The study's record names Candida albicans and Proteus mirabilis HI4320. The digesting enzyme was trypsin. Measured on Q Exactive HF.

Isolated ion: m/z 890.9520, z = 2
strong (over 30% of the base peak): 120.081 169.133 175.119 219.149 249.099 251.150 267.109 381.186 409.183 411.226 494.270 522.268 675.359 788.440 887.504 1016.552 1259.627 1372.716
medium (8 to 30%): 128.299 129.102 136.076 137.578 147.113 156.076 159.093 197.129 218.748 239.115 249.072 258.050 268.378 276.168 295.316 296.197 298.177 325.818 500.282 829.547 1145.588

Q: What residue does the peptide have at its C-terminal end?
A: R (arginine).

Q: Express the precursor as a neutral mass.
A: The calculation (m/z − 1.00728) × 2 returns 1779.889 Da.

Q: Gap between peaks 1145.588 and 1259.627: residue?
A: The two peaks differ by 114.039; this matches asparagine (N), residue mass 114.043.

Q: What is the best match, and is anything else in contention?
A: AAEHLNEEVIAAWATR [secure]

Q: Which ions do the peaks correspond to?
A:
b4 409.183
y11 1259.627
a4 381.186
y1 175.119
y12 1372.716
b5 522.268
internal-HL 251.150
internal-EH 267.109
internal-EH-H2O 249.099
y6 675.359
y9 1016.552
y7 788.440
y8 887.504
a5 494.270
internal-EH-CO 239.115
y10 1145.588
W immonium 159.093
y2 276.168

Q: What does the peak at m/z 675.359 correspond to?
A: What appears at m/z 675.359 is y6, namely the last 6 residues (AAWATR), charge 1+.

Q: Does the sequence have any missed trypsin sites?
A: Missed cleavages: none.

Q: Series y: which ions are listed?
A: y1, y2, y6, y7, y8, y9, y10, y11 and y12.